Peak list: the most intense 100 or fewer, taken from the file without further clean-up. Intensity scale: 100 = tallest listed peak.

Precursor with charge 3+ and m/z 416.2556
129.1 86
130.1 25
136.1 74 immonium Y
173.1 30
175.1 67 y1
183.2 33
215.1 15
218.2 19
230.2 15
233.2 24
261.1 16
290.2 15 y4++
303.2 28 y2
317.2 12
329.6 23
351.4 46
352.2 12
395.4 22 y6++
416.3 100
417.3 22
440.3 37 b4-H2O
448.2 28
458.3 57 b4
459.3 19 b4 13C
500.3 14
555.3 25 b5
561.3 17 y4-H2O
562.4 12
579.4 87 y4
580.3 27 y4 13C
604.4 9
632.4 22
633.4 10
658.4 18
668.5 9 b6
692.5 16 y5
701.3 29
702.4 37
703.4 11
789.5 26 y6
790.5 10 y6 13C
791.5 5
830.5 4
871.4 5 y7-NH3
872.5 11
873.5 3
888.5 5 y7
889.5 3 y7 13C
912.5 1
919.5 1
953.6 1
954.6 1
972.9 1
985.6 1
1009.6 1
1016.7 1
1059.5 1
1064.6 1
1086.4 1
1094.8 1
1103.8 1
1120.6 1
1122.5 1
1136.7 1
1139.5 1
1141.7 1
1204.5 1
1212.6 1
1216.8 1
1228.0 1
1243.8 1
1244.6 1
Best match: [Acetyl]-STKVPIYLKR
Est. probability: 99%
Molecular formula: C58H99N15O15 | Matched intensity: 44% | Bond coverage: 6 of 9 | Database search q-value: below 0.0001 | From protein: Cdc42 effector protein 2 (CDC42EP2, O14613) | Residues: 2-11 | Species: Homo sapiens | Measured neutral mass: 1245.745 Da

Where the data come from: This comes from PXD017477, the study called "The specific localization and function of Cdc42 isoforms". Organism: Homo sapiens. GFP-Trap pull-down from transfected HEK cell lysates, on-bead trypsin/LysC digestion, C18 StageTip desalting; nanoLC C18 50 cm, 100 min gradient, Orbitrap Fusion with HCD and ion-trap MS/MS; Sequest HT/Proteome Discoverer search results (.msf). Sample conditions: strain: HEK; material: cell lysate; extract: GFP-Trap immunoprecipitation, on-bead trypsin/LysC digest; time: 2 days after transfection. The proteins had been digested by trypsin. The instrument in this experiment was Orbitrap Fusion; ions were fragmented by HCD. Fragment masses are of low resolution, good to about 0.5 m/z.